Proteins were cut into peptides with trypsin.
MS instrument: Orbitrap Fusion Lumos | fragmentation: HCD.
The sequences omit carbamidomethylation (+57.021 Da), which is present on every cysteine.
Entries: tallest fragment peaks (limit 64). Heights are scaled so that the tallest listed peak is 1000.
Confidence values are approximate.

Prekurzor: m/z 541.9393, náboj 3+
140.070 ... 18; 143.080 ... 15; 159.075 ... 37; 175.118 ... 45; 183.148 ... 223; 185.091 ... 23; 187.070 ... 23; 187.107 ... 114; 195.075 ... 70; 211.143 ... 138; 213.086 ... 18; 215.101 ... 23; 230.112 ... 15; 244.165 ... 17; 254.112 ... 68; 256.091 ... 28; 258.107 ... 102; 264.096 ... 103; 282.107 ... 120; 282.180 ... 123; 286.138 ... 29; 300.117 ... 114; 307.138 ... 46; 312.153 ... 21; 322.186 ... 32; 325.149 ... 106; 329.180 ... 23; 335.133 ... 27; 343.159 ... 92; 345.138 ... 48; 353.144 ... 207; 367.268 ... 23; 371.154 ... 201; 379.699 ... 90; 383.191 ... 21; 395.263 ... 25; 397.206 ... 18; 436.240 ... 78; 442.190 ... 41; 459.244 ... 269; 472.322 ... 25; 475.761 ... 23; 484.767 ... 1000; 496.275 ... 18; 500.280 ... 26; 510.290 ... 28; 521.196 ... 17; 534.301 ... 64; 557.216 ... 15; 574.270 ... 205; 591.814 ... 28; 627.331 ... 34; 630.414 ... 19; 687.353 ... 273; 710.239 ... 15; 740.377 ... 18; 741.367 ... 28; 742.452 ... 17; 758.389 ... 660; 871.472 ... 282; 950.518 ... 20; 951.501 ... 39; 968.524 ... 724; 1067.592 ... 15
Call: [-18.0106]-ETSAADVPLAIDHFR (confidence 75%)
Neutral mass: 1622.796 Da
Annotated peaks:
175.118: y1
322.186: y2
459.244: y3
574.270: y4
687.353: y5
758.389: y6
379.699: y6^2
871.472: y7
436.240: y7^2
968.524: y8
484.767: y8^2
1067.592: y9
534.301: y9^2
591.814: y10^2
627.331: y11^2
213.086: b2
300.117: b3
371.154: b4
442.190: b5
557.216: b6
740.377: y6-H2O
741.367: y6-NH3
950.518: y8-H2O
951.501: y8-NH3
475.761: y8-H2O^2
195.075: b2-H2O
282.107: b3-H2O
353.144: b4-H2O
185.091: a2
343.159: a4
143.080: internal AA
159.075: internal SA
183.148: internal PL-CO
187.070: internal AD
187.107: internal DV-CO
211.143: internal PL
215.101: internal DV
230.112: internal SAA
258.107: internal AAD
282.180: internal PLA
286.138: internal ADV
312.153: internal DVP
345.138: internal SAAD
383.191: internal ADVP
395.263: internal PLAI
510.290: internal PLAID